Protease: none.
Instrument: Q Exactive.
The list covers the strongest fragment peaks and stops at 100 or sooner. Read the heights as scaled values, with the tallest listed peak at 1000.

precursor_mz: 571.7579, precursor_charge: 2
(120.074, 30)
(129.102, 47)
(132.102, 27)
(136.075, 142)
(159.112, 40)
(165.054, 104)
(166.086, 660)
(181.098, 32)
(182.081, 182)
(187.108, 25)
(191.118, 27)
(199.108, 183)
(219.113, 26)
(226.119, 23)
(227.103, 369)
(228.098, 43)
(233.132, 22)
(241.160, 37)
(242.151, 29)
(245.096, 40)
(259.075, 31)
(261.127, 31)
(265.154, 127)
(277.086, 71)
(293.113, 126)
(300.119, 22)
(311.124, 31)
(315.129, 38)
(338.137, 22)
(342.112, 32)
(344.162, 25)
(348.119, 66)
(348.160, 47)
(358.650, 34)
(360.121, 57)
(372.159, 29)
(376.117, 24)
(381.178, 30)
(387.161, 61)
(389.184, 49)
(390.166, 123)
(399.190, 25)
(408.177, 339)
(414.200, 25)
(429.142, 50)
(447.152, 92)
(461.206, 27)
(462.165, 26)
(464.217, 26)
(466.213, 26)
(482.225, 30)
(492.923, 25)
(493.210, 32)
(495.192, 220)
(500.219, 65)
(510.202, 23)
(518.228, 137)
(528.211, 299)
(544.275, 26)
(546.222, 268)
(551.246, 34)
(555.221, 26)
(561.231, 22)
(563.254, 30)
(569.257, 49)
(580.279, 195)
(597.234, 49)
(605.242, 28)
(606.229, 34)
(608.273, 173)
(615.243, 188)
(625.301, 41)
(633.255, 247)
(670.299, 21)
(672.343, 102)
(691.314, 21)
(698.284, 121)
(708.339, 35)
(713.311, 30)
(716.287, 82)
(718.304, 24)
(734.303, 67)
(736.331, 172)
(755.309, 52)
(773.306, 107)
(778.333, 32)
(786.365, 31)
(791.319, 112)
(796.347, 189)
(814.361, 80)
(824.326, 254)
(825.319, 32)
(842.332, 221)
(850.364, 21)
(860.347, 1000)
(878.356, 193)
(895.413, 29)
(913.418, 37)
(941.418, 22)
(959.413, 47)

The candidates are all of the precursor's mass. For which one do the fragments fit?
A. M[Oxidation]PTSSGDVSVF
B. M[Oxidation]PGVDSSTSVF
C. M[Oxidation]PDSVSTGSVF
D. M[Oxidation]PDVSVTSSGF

M[Oxidation]PDSVSTGSVF, choice C. Matches among the b and y ions: 5 for A, 5 for B, 10 for C and 4 for D.

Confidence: 0.98
Peak identities: 860.347 [b9-H2O], 166.086 [y1], 528.211 [b5-H2O], 546.222 [b5], 633.255 [b6], 878.356 [b9], 615.243 [b6-H2O], 518.228 [a5], 265.154 [y2], 791.319 [b8], 773.306 [b8-H2O], 447.152 [b4], 716.287 [b7-H2O], 814.361 [b9-CH4SO], 734.303 [b7], 360.121 [b3], 429.142 [b4-H2O], 569.257 [b6-CH4SO], 959.413 [b10-H2O], 245.096 [b2], 342.112 [b3-H2O], 181.098 [b2-CH4SO], 482.225 [b5-CH4SO], 399.190 [internal PDSV], 300.119 [internal PDS], 850.364 [a9], 670.299 [b7-CH4SO]
Probably mixed in: FAEM[Oxidation]IQPEY (2+), giving 182.081 [y1], 219.113 [b2], 311.124 [y2], 408.177 [y3], 495.192 [b4], 608.273 [b5], 736.331 [b6]